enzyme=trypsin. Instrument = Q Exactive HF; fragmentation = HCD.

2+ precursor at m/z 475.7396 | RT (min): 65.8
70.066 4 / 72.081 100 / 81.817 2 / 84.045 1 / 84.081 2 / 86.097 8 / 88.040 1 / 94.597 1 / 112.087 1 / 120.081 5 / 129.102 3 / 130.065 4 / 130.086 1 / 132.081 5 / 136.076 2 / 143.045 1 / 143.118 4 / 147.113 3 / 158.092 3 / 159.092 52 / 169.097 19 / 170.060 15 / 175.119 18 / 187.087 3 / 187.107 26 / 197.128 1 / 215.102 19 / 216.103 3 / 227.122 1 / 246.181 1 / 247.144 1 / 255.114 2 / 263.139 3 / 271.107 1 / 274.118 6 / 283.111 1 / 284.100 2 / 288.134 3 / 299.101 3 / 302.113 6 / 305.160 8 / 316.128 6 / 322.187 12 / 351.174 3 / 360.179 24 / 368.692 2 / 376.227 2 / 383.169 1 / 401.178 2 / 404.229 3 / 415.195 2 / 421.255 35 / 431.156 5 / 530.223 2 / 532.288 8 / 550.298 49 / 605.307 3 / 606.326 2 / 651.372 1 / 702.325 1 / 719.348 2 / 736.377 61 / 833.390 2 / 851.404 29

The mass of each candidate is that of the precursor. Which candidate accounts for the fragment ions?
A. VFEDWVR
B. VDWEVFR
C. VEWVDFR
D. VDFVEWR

Candidate B.

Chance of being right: 99%
Peak assignments: {"175.119": "y1", "322.187": "y2", "421.255": "y3", "550.298": "y4", "736.377": "y5", "368.692": "y5^2+", "851.404": "y6", "215.102": "b2", "401.178": "b3", "530.223": "b4", "158.092": "y1-17", "305.160": "y2-17", "404.229": "y3-17", "532.288": "y4-18", "719.348": "y5-17", "360.179": "y5-17^2+", "833.390": "y6-18", "383.169": "b3-18", "187.107": "a2", "247.144": "internal VF", "274.118": "internal DW-28", "288.134": "internal WE-28", "302.113": "internal DW", "316.128": "internal WE", "415.195": "internal WEV", "431.156": "internal DWE", "72.081": "V immonium", "84.045": "E-18 immonium", "88.040": "D immonium", "112.087": "R-17 immonium", "120.081": "F immonium", "159.092": "W immonium"}